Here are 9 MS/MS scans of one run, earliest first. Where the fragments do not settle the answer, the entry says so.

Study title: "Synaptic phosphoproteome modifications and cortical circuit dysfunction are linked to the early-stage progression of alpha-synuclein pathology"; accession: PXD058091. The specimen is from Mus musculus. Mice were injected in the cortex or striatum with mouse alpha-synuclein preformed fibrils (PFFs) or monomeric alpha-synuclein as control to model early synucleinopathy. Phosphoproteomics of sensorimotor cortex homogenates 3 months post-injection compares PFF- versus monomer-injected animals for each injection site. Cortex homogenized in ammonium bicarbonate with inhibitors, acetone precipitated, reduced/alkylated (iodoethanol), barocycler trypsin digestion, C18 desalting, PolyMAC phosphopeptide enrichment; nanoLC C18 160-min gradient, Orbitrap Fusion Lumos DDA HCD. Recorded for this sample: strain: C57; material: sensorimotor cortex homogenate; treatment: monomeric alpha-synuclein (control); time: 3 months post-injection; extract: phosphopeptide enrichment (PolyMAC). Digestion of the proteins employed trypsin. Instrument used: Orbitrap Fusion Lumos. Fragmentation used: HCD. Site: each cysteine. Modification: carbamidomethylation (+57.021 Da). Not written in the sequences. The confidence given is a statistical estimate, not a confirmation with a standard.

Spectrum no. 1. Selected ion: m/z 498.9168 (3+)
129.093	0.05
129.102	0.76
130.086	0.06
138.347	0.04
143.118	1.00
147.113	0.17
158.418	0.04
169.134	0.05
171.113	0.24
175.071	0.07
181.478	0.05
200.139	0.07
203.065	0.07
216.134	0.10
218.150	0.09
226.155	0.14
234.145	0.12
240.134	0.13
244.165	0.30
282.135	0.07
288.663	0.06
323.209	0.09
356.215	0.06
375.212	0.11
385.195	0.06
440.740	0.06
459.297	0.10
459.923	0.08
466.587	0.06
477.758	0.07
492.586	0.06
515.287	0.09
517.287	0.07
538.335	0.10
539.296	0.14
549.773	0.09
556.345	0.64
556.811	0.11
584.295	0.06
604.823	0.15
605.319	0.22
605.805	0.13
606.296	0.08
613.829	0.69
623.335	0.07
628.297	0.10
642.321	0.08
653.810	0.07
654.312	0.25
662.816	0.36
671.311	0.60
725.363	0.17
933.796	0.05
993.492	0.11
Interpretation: AVNSTRET[Phospho]PPKSK [medium, 75%] / AVNS[Phospho]TRETPPKSK [very low, 10%] / AVNST[Phospho]RETPPKSK [very low, 10%]
The doubt is over which residue is modified.
Organism: Mus musculus
Peak identities (first sequence):
129.093	0.05 n/a
129.102	0.76 y1-H2O
130.086	0.06 y1-NH3
138.347	0.04 n/a
143.118	1.00 a2
147.113	0.17 y1
158.418	0.04 n/a
169.134	0.05 n/a
171.113	0.24 b2
175.071	0.07 n/a
181.478	0.05 n/a
200.139	0.07 n/a
203.065	0.07 n/a
216.134	0.10 y2-H2O
218.150	0.09 n/a
226.155	0.14 int. PK
234.145	0.12 y2
240.134	0.13 n/a
244.165	0.30 n/a
282.135	0.07 n/a
288.663	0.06 n/a
323.209	0.09 int. PPK
356.215	0.06 n/a
375.212	0.11 n/a
385.195	0.06 n/a
440.740	0.06 n/a
459.297	0.10 y4
459.923	0.08 n/a
466.587	0.06 n/a
477.758	0.07 n/a
492.586	0.06 n/a
515.287	0.09 n/a
517.287	0.07 n/a
538.335	0.10 y5-H2O
539.296	0.14 n/a
549.773	0.09 n/a
556.345	0.64 y5
556.811	0.11 y10-H3PO4++
584.295	0.06 n/a
604.823	0.15 n/a
605.319	0.22 n/a
605.805	0.13 n/a
606.296	0.08 n/a
613.829	0.69 y11-H3PO4++
623.335	0.07 n/a
628.297	0.10 n/a
642.321	0.08 n/a
653.810	0.07 y11-H2O++
654.312	0.25 n/a
662.816	0.36 y11++
671.311	0.60 n/a
725.363	0.17 n/a
933.796	0.05 n/a
993.492	0.11 n/a

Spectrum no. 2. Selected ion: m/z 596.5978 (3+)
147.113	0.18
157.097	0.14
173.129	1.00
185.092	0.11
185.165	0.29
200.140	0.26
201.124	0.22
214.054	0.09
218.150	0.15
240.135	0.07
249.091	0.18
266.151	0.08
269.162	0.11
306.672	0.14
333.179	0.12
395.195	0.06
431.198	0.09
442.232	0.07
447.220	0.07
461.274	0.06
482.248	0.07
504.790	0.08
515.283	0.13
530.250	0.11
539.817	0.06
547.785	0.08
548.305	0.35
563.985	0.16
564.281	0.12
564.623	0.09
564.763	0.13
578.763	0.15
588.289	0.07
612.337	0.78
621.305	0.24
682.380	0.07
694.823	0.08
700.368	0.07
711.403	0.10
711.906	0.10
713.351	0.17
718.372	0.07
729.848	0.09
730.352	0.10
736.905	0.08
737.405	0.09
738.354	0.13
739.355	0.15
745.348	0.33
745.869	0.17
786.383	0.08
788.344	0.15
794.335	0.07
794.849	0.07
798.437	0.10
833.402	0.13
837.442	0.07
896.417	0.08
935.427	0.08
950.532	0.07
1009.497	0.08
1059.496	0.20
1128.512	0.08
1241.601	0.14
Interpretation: TVTM[Oxidation]IS[Phospho]PEDEQKGEK [high, 99%]
PTMs: oxidation on M4 and phosphorylation on S6
Error: +1.1 ppm
Explained intensity: 36%
Peak identities:
147.113	0.18 y1
157.097	0.14 n/a
173.129	1.00 a2
185.092	0.11 n/a
185.165	0.29 n/a
200.140	0.26 n/a
201.124	0.22 b2
214.054	0.09 n/a
218.150	0.15 n/a
240.135	0.07 n/a
249.091	0.18 n/a
266.151	0.08 n/a
269.162	0.11 n/a
306.672	0.14 n/a
333.179	0.12 y3
395.195	0.06 n/a
431.198	0.09 b4-H2O
442.232	0.07 n/a
447.220	0.07 n/a
461.274	0.06 y4
482.248	0.07 n/a
504.790	0.08 n/a
515.283	0.13 n/a
530.250	0.11 y9++
539.817	0.06 n/a
547.785	0.08 n/a
548.305	0.35 n/a
563.985	0.16 n/a
564.281	0.12 n/a
564.623	0.09 n/a
564.763	0.13 y10-H3PO4++
578.763	0.15 n/a
588.289	0.07 n/a
612.337	0.78 n/a
621.305	0.24 y11-H3PO4++
682.380	0.07 n/a
694.823	0.08 y12-H3PO4++
700.368	0.07 y6-H2O
711.403	0.10 n/a
711.906	0.10 n/a
713.351	0.17 n/a
718.372	0.07 y6
729.848	0.09 n/a
730.352	0.10 n/a
736.905	0.08 n/a
737.405	0.09 n/a
738.354	0.13 n/a
739.355	0.15 n/a
745.348	0.33 y13-H3PO4++
745.869	0.17 n/a
786.383	0.08 n/a
788.344	0.15 n/a
794.335	0.07 y13++
794.849	0.07 n/a
798.437	0.10 n/a
833.402	0.13 y7
837.442	0.07 n/a
896.417	0.08 n/a
935.427	0.08 n/a
950.532	0.07 n/a
1009.497	0.08 n/a
1059.496	0.20 y9
1128.512	0.08 y10-H3PO4
1241.601	0.14 y11-H3PO4

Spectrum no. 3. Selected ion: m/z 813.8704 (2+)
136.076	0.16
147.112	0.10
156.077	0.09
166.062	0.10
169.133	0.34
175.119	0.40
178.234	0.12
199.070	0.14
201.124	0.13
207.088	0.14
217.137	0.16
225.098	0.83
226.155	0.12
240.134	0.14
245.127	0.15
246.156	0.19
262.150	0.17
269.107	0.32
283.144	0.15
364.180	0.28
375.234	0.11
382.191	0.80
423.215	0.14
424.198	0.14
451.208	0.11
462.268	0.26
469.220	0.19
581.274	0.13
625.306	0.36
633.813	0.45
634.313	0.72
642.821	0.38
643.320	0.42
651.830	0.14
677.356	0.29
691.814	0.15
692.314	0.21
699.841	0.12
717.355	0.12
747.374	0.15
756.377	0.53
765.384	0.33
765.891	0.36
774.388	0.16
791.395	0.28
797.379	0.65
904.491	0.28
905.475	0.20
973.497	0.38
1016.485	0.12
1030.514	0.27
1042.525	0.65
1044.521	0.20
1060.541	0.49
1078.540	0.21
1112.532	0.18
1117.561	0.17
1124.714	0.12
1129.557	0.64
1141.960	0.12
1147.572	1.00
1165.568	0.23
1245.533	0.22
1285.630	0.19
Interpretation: LMHSSS[Phospho]LNNTSISR [fairly high, 90%] / LMHSS[Phospho]SLNNTSISR [very low, 5%]
The doubt is over which residue is modified.
PTMs: phosphorylation on S6
Error: +1.8 ppm
Explained intensity: 43%
Organism: Mus musculus
Peak identities (first sequence):
136.076	0.16 n/a
147.112	0.10 n/a
156.077	0.09 n/a
166.062	0.10 n/a
169.133	0.34 n/a
175.119	0.40 y1
178.234	0.12 n/a
199.070	0.14 n/a
201.124	0.13 n/a
207.088	0.14 n/a
217.137	0.16 a2
225.098	0.83 n/a
226.155	0.12 n/a
240.134	0.14 n/a
245.127	0.15 y2-NH3
246.156	0.19 n/a
262.150	0.17 y2
269.107	0.32 n/a
283.144	0.15 n/a
364.180	0.28 b3-H2O
375.234	0.11 y3
382.191	0.80 b3
423.215	0.14 n/a
424.198	0.14 n/a
451.208	0.11 b4-H2O
462.268	0.26 y4
469.220	0.19 b4
581.274	0.13 n/a
625.306	0.36 n/a
633.813	0.45 n/a
634.313	0.72 b12-H3PO4++
642.821	0.38 y12-H3PO4++
643.320	0.42 y12-H3PO4++ M+1
651.830	0.14 n/a
677.356	0.29 y6
691.814	0.15 y12++
692.314	0.21 y12++ M+1
699.841	0.12 n/a
717.355	0.12 n/a
747.374	0.15 n/a
756.377	0.53 n/a
765.384	0.33 n/a
765.891	0.36 n/a
774.388	0.16 y7-NH3
791.395	0.28 y7
797.379	0.65 n/a
904.491	0.28 y8
905.475	0.20 n/a
973.497	0.38 y9-H3PO4
1016.485	0.12 n/a
1030.514	0.27 n/a
1042.525	0.65 n/a
1044.521	0.20 n/a
1060.541	0.49 y10-H3PO4
1078.540	0.21 n/a
1112.532	0.18 n/a
1117.561	0.17 n/a
1124.714	0.12 n/a
1129.557	0.64 n/a
1141.960	0.12 n/a
1147.572	1.00 y11-H3PO4
1165.568	0.23 n/a
1245.533	0.22 y11
1285.630	0.19 n/a

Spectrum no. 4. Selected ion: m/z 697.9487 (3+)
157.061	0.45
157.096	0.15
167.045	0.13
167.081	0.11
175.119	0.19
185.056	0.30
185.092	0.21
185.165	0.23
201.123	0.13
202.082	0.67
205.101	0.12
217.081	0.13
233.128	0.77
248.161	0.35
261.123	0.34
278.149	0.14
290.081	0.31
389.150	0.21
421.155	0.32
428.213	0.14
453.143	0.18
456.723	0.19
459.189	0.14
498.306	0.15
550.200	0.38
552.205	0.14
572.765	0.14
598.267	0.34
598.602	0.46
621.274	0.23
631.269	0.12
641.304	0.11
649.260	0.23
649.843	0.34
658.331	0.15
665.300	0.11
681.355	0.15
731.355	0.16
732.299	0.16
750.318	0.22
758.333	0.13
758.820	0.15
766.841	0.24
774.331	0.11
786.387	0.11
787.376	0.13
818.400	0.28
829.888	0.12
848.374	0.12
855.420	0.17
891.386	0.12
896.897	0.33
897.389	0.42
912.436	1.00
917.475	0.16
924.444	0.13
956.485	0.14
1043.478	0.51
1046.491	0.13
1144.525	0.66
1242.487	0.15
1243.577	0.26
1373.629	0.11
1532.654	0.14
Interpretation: SNPYCEVTMGS[Phospho]QCHITK [high, 99%]
PTMs: phosphorylation on S11
Error: -0.9 ppm
Explained intensity: 45%
Organism: Mus musculus
Peak identities:
157.061	0.45 n/a
157.096	0.15 n/a
167.045	0.13 n/a
167.081	0.11 n/a
175.119	0.19 n/a
185.056	0.30 b2-NH3
185.092	0.21 n/a
185.165	0.23 n/a
201.123	0.13 n/a
202.082	0.67 b2
205.101	0.12 n/a
217.081	0.13 n/a
233.128	0.77 n/a
248.161	0.35 y2
261.123	0.34 n/a
278.149	0.14 n/a
290.081	0.31 n/a
389.150	0.21 int. CEV
421.155	0.32 int. PYC
428.213	0.14 y7-H3PO4++
453.143	0.18 int. YCE
456.723	0.19 y8-H3PO4++
459.189	0.14 n/a
498.306	0.15 y4
550.200	0.38 n/a
552.205	0.14 n/a
572.765	0.14 y10-H3PO4++
598.267	0.34 n/a
598.602	0.46 n/a
621.274	0.23 n/a
631.269	0.12 n/a
641.304	0.11 y5-NH3
649.260	0.23 int. PYCEV
649.843	0.34 n/a
658.331	0.15 y5
665.300	0.11 precursor-H3PO4+++
681.355	0.15 n/a
731.355	0.16 n/a
732.299	0.16 n/a
750.318	0.22 n/a
758.333	0.13 n/a
758.820	0.15 n/a
766.841	0.24 y13-H3PO4++
774.331	0.11 n/a
786.387	0.11 y6
787.376	0.13 n/a
818.400	0.28 n/a
829.888	0.12 n/a
848.374	0.12 y14-H3PO4++
855.420	0.17 y7-H3PO4
891.386	0.12 n/a
896.897	0.33 y15-H3PO4++
897.389	0.42 n/a
912.436	1.00 y8-H3PO4
917.475	0.16 n/a
924.444	0.13 n/a
956.485	0.14 n/a
1043.478	0.51 y9-H3PO4
1046.491	0.13 n/a
1144.525	0.66 y10-H3PO4
1242.487	0.15 y10
1243.577	0.26 y11-H3PO4
1373.629	0.11 n/a
1532.654	0.14 y13-H3PO4

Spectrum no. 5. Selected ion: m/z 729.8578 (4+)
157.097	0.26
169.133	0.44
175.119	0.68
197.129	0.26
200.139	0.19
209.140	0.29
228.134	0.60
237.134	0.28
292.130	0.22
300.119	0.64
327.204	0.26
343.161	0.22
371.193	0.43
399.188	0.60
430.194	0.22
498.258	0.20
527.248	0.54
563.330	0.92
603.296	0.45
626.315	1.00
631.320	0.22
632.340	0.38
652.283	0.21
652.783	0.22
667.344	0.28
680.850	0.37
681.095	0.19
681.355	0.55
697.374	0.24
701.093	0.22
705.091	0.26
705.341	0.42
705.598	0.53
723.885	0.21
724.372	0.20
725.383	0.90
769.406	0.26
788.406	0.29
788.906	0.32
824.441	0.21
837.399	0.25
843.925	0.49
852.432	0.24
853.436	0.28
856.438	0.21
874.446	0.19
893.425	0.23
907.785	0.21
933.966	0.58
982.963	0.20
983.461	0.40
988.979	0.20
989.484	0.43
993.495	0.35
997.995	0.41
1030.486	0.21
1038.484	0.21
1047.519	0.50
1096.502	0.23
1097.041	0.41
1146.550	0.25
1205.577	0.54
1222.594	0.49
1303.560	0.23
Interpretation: VPSDVQVVQYQELKPDHSHS[Phospho]PYKR [fairly high, 90%] / VPSDVQVVQYQELKPDHS[Phospho]HSPYKR [very low, 5%]
The doubt is over which residue is modified.
PTMs: phosphorylation on S20
Error: +1.8 ppm
Explained intensity: 66%
Organism: Mus musculus
Peak identities (first sequence):
157.097	0.26 n/a
169.133	0.44 a2
175.119	0.68 y1
197.129	0.26 b2
200.139	0.19 int. VQ-CO
209.140	0.29 n/a
228.134	0.60 int. VQ
237.134	0.28 n/a
292.130	0.22 int. QY
300.119	0.64 int. PSD
327.204	0.26 int. VQV
343.161	0.22 int. DVQ
371.193	0.43 a4
399.188	0.60 b4
430.194	0.22 int. SDVQ
498.258	0.20 b5
527.248	0.54 int. PSDVQ
563.330	0.92 y4
603.296	0.45 y10-H3PO4++
626.315	1.00 b6
631.320	0.22 n/a
632.340	0.38 n/a
652.283	0.21 y10++
652.783	0.22 y10++ M+1
667.344	0.28 y11-H3PO4++
680.850	0.37 n/a
681.095	0.19 n/a
681.355	0.55 n/a
697.374	0.24 n/a
701.093	0.22 n/a
705.091	0.26 y23++++
705.341	0.42 y23++++ M+1
705.598	0.53 y23++++ M+2
723.885	0.21 y12-H3PO4++
724.372	0.20 n/a
725.383	0.90 b7
769.406	0.26 y6-H3PO4
788.406	0.29 y13-H3PO4++
788.906	0.32 y13-H3PO4++ M+1
824.441	0.21 n/a
837.399	0.25 y13++
843.925	0.49 n/a
852.432	0.24 y14-H3PO4++
853.436	0.28 n/a
856.438	0.21 y7-H3PO4
874.446	0.19 n/a
893.425	0.23 n/a
907.785	0.21 n/a
933.966	0.58 y15-H3PO4++
982.963	0.20 y15++
983.461	0.40 y15++ M+1
988.979	0.20 n/a
989.484	0.43 n/a
993.495	0.35 y8-H3PO4
997.995	0.41 y16-H3PO4++
1030.486	0.21 n/a
1038.484	0.21 n/a
1047.519	0.50 n/a
1096.502	0.23 n/a
1097.041	0.41 n/a
1146.550	0.25 n/a
1205.577	0.54 y10-H3PO4
1222.594	0.49 n/a
1303.560	0.23 y10

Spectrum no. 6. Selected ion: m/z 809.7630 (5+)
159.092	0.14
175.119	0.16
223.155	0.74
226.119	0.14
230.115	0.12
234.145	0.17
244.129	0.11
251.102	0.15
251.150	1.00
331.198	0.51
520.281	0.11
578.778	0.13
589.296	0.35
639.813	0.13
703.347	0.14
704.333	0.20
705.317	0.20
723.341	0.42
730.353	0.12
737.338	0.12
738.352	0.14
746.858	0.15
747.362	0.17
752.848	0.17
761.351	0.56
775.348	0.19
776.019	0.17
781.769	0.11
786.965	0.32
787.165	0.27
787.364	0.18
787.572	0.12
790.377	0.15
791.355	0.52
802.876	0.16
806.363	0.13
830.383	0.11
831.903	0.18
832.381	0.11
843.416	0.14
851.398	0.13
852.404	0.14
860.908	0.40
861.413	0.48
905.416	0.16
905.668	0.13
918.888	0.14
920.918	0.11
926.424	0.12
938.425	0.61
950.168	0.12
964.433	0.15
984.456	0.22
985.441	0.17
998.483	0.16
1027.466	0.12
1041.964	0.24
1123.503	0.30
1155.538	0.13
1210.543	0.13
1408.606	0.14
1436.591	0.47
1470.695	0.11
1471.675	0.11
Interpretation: HLTQQDTRPAEQSLDMDDKDYSEADGLSERTT[Phospho]PSK [low, 55%] / HLTQQDTRPAEQSLDMDDKDYSEADGLS[Phospho]ERTTPSK [very low, 15%] / HLTQQDTRPAEQSLDMDDKDYSEADGLSERT[Phospho]TPSK [very low, 15%]
The doubt is over which residue is modified.
Organism: Mus musculus
Peak identities (first sequence):
159.092	0.14 n/a
175.119	0.16 n/a
223.155	0.74 a2
226.119	0.14 n/a
230.115	0.12 n/a
234.145	0.17 y2
244.129	0.11 n/a
251.102	0.15 n/a
251.150	1.00 b2
331.198	0.51 y3
520.281	0.11 n/a
578.778	0.13 n/a
589.296	0.35 n/a
639.813	0.13 n/a
703.347	0.14 b12++
704.333	0.20 n/a
705.317	0.20 n/a
723.341	0.42 b6
730.353	0.12 y14-H3PO4++
737.338	0.12 b19+++
738.352	0.14 b13-NH3++
746.858	0.15 b13++
747.362	0.17 b13++ M+1
752.848	0.17 n/a
761.351	0.56 n/a
775.348	0.19 n/a
776.019	0.17 n/a
781.769	0.11 n/a
786.965	0.32 n/a
787.165	0.27 n/a
787.364	0.18 n/a
787.572	0.12 n/a
790.377	0.15 n/a
791.355	0.52 n/a
802.876	0.16 n/a
806.363	0.13 precursor-NH3^5
830.383	0.11 n/a
831.903	0.18 n/a
832.381	0.11 n/a
843.416	0.14 n/a
851.398	0.13 n/a
852.404	0.14 b15-NH3++
860.908	0.40 b15++
861.413	0.48 b15++ M+1
905.416	0.16 n/a
905.668	0.13 n/a
918.888	0.14 n/a
920.918	0.11 n/a
926.424	0.12 b16++
938.425	0.61 n/a
950.168	0.12 n/a
964.433	0.15 n/a
984.456	0.22 n/a
985.441	0.17 y8
998.483	0.16 n/a
1027.466	0.12 n/a
1041.964	0.24 n/a
1123.503	0.30 n/a
1155.538	0.13 y10
1210.543	0.13 n/a
1408.606	0.14 n/a
1436.591	0.47 n/a
1470.695	0.11 n/a
1471.675	0.11 n/a

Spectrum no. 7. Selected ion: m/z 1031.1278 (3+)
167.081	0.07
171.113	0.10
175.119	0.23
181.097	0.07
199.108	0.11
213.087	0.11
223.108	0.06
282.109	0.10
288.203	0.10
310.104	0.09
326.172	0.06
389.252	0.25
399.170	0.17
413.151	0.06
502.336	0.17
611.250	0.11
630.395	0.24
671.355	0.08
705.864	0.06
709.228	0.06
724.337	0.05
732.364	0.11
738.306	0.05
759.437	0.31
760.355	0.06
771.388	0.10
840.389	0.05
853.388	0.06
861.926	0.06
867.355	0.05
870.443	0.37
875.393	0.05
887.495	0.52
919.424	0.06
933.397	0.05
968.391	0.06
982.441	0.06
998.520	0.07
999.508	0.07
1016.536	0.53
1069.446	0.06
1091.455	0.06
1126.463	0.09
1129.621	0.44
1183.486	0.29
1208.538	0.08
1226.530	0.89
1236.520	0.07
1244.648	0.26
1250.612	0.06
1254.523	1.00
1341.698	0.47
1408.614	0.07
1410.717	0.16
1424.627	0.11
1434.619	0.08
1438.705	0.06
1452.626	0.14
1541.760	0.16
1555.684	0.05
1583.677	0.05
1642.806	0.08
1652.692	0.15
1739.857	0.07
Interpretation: YSEDSRETTGGAPTMS[Phospho]PDLEQEQLTIR [high, 99%]
PTMs: phosphorylation on S16
Error: +4.1 ppm
Explained intensity: 85%
Organism: Mus musculus
Peak identities:
167.081	0.07 n/a
171.113	0.10 int. PT-CO
175.119	0.23 y1
181.097	0.07 int. PT-H2O
199.108	0.11 int. PT
213.087	0.11 int. PD
223.108	0.06 a2
282.109	0.10 n/a
288.203	0.10 y2
310.104	0.09 n/a
326.172	0.06 int. PDL
389.252	0.25 y3
399.170	0.17 n/a
413.151	0.06 n/a
502.336	0.17 y4
611.250	0.11 n/a
630.395	0.24 y5
671.355	0.08 y11++
705.864	0.06 y12-H3PO4++
709.228	0.06 int. PTMS[Phospho]PD
724.337	0.05 n/a
732.364	0.11 n/a
738.306	0.05 b6
759.437	0.31 y6
760.355	0.06 n/a
771.388	0.10 y13-H3PO4++
840.389	0.05 n/a
853.388	0.06 n/a
861.926	0.06 n/a
867.355	0.05 b7
870.443	0.37 y15-H3PO4++
875.393	0.05 n/a
887.495	0.52 y7
919.424	0.06 y15++
933.397	0.05 n/a
968.391	0.06 b8
982.441	0.06 n/a
998.520	0.07 y8-H2O
999.508	0.07 y8-NH3
1016.536	0.53 y8
1069.446	0.06 b9
1091.455	0.06 n/a
1126.463	0.09 b10
1129.621	0.44 y9
1183.486	0.29 b11
1208.538	0.08 n/a
1226.530	0.89 a12
1236.520	0.07 b12-H2O
1244.648	0.26 y10
1250.612	0.06 n/a
1254.523	1.00 b12
1341.698	0.47 y11
1408.614	0.07 n/a
1410.717	0.16 y12-H3PO4
1424.627	0.11 a14
1434.619	0.08 b14-H2O
1438.705	0.06 n/a
1452.626	0.14 b14
1541.760	0.16 y13-H3PO4
1555.684	0.05 n/a
1583.677	0.05 b15
1642.806	0.08 y14-H3PO4
1652.692	0.15 b16-H3PO4
1739.857	0.07 y15-H3PO4

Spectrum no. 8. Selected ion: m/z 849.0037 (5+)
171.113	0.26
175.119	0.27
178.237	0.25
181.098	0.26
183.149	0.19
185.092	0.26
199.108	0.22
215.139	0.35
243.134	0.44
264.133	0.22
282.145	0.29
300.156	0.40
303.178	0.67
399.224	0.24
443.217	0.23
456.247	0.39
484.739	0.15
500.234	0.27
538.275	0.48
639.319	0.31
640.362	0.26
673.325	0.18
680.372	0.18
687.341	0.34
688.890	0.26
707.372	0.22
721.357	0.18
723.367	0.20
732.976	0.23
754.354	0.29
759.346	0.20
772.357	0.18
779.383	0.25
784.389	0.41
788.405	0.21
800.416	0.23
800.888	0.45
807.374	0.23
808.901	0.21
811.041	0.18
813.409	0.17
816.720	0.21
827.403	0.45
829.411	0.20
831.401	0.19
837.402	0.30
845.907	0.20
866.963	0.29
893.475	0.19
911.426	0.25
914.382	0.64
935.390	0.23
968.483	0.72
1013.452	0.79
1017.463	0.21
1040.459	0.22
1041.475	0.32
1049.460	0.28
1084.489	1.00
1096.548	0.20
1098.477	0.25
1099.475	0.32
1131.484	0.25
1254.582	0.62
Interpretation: LEAPPS[Phospho]PSLGSGLGSKPLPPYPTEPSSPERS[Phospho]PPSPATDQR [very low, 25%] / LEAPPSPS[Phospho]LGSGLGSKPLPPYPTEPSSPERS[Phospho]PPSPATDQR [very low, 5%] / LEAPPSPSLGS[Phospho]GLGSKPLPPYPTEPSSPERS[Phospho]PPSPATDQR [very low, 5%]
The doubt is over which residue is modified.
Peak identities (first sequence):
171.113	0.26 n/a
175.119	0.27 y1
178.237	0.25 n/a
181.098	0.26 n/a
183.149	0.19 n/a
185.092	0.26 n/a
199.108	0.22 n/a
215.139	0.35 a2
243.134	0.44 b2
264.133	0.22 int. PPS-H2O
282.145	0.29 int. PPS
300.156	0.40 n/a
303.178	0.67 y2
399.224	0.24 n/a
443.217	0.23 n/a
456.247	0.39 n/a
484.739	0.15 y9++
500.234	0.27 n/a
538.275	0.48 n/a
639.319	0.31 n/a
640.362	0.26 n/a
673.325	0.18 n/a
680.372	0.18 n/a
687.341	0.34 y6
688.890	0.26 n/a
707.372	0.22 n/a
721.357	0.18 n/a
723.367	0.20 n/a
732.976	0.23 n/a
754.354	0.29 n/a
759.346	0.20 y13++
772.357	0.18 n/a
779.383	0.25 n/a
784.389	0.41 n/a
788.405	0.21 n/a
800.416	0.23 n/a
800.888	0.45 n/a
807.374	0.23 n/a
808.901	0.21 n/a
811.041	0.18 n/a
813.409	0.17 n/a
816.720	0.21 n/a
827.403	0.45 n/a
829.411	0.20 precursor-H3PO4^5
831.401	0.19 n/a
837.402	0.30 n/a
845.907	0.20 y16-H3PO4++
866.963	0.29 n/a
893.475	0.19 n/a
911.426	0.25 n/a
914.382	0.64 n/a
935.390	0.23 n/a
968.483	0.72 y9
1013.452	0.79 n/a
1017.463	0.21 n/a
1040.459	0.22 n/a
1041.475	0.32 n/a
1049.460	0.28 y19-H2O++
1084.489	1.00 n/a
1096.548	0.20 n/a
1098.477	0.25 b11-H2O
1099.475	0.32 b11-H2O M+1
1131.484	0.25 y20-NH3++
1254.582	0.62 n/a

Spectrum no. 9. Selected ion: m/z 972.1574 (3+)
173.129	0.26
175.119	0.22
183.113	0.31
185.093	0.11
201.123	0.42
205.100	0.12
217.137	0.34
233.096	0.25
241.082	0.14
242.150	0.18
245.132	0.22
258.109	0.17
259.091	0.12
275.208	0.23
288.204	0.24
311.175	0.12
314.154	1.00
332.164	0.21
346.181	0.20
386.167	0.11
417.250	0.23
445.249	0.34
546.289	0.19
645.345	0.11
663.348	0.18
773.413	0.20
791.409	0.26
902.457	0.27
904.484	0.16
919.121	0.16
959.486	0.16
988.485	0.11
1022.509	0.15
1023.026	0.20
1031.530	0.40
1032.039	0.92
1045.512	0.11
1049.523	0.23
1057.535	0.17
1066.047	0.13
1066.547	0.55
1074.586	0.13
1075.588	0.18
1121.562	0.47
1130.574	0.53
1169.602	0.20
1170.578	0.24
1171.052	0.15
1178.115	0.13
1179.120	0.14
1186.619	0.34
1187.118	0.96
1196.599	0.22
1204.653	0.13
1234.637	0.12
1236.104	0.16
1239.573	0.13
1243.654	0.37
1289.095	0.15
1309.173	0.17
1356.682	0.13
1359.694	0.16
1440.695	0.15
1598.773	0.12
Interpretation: VTMILQS[Phospho]PSFREELEGLIQEQMKK [fairly high, 90%]
PTMs: phosphorylation on S7
Error: +4.2 ppm
Explained intensity: 39%
Organism: Mus musculus
Peak identities:
173.129	0.26 a2
175.119	0.22 n/a
183.113	0.31 b2-H2O
185.093	0.11 n/a
201.123	0.42 b2
205.100	0.12 n/a
217.137	0.34 n/a
233.096	0.25 n/a
241.082	0.14 n/a
242.150	0.18 n/a
245.132	0.22 n/a
258.109	0.17 n/a
259.091	0.12 n/a
275.208	0.23 y2
288.204	0.24 n/a
311.175	0.12 n/a
314.154	1.00 b3-H2O
332.164	0.21 b3
346.181	0.20 int. TMI
386.167	0.11 int. QEQ
417.250	0.23 a4
445.249	0.34 b4
546.289	0.19 n/a
645.345	0.11 y5-H2O
663.348	0.18 y5
773.413	0.20 n/a
791.409	0.26 y6
902.457	0.27 n/a
904.484	0.16 y7
919.121	0.16 n/a
959.486	0.16 n/a
988.485	0.11 n/a
1022.509	0.15 n/a
1023.026	0.20 y17-NH3++
1031.530	0.40 y17++
1032.039	0.92 y17++ M+1
1045.512	0.11 n/a
1049.523	0.23 n/a
1057.535	0.17 n/a
1066.047	0.13 y18-H3PO4++
1066.547	0.55 n/a
1074.586	0.13 y9
1075.588	0.18 n/a
1121.562	0.47 n/a
1130.574	0.53 n/a
1169.602	0.20 n/a
1170.578	0.24 n/a
1171.052	0.15 n/a
1178.115	0.13 n/a
1179.120	0.14 n/a
1186.619	0.34 y10-NH3
1187.118	0.96 n/a
1196.599	0.22 n/a
1204.653	0.13 n/a
1234.637	0.12 n/a
1236.104	0.16 n/a
1239.573	0.13 n/a
1243.654	0.37 n/a
1289.095	0.15 n/a
1309.173	0.17 n/a
1356.682	0.13 n/a
1359.694	0.16 n/a
1440.695	0.15 n/a
1598.773	0.12 n/a